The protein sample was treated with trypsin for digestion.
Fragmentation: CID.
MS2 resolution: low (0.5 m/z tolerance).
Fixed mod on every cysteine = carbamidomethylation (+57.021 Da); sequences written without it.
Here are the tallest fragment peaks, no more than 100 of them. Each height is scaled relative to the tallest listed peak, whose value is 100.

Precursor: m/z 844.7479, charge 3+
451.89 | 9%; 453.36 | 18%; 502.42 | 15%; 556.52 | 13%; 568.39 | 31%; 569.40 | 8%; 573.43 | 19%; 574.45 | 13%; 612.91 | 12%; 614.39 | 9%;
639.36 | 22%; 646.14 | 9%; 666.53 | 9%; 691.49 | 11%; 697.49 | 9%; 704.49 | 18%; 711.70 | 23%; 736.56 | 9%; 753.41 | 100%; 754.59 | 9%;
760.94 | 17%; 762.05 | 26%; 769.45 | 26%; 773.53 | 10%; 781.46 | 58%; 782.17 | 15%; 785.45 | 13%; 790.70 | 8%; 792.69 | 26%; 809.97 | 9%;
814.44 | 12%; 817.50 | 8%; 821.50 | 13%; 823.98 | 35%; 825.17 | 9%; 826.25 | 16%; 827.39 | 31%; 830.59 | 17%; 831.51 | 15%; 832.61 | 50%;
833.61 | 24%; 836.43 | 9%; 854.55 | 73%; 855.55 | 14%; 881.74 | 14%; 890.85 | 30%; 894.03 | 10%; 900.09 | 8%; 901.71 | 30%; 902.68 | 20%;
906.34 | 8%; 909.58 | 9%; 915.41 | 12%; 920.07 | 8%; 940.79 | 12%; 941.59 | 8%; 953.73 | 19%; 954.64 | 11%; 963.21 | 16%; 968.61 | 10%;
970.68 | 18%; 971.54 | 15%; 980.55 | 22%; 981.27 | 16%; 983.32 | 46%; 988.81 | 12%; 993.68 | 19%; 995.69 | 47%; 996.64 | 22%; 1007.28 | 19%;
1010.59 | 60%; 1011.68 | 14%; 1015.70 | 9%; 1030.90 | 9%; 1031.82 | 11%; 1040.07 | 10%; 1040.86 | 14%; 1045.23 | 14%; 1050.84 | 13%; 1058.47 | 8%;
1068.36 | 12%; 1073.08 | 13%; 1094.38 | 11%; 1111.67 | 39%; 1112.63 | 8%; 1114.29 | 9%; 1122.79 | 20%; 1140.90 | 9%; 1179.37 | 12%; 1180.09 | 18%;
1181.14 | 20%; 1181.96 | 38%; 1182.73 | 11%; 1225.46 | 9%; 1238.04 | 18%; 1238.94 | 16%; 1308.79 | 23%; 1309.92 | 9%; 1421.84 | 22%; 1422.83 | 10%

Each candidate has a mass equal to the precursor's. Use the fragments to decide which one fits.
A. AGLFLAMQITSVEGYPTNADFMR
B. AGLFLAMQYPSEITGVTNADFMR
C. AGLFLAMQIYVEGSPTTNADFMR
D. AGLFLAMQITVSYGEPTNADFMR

B fits best. b and y ions with a match: 13 for A, 22 for B, 12 for C and 13 for D.

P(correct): 99%
Peak identities: 753.41: y6, 854.55: y7, 1010.59: y9, 781.46: b15-H2O 2+, 832.61: b8, 995.69: b9, 983.32: b19 2+, 1111.67: y10, 568.39: y4, 890.85: b17 2+, 762.05: b14 2+, 769.45: y14 2+, 833.61: b8 isotope, 1308.79: b12, 711.70: b13 2+, 996.64: b9 isotope, 1421.84: b13, 980.55: y17 2+, 639.36: y5, 953.73: y8, 573.43: b6, 453.36: y3, 704.49: b7, 502.42: b5, 1011.68: y9 isotope, 855.55: y7 isotope, 1040.86: b20 2+, 612.91: y11 2+, 954.64: y8 isotope, 1422.83: b13 isotope, 754.59: y6 isotope, 1114.29: b21 2+, 1309.92: b12 isotope, 1112.63: y10 isotope, 790.70: b15 2+, 569.40: y4 isotope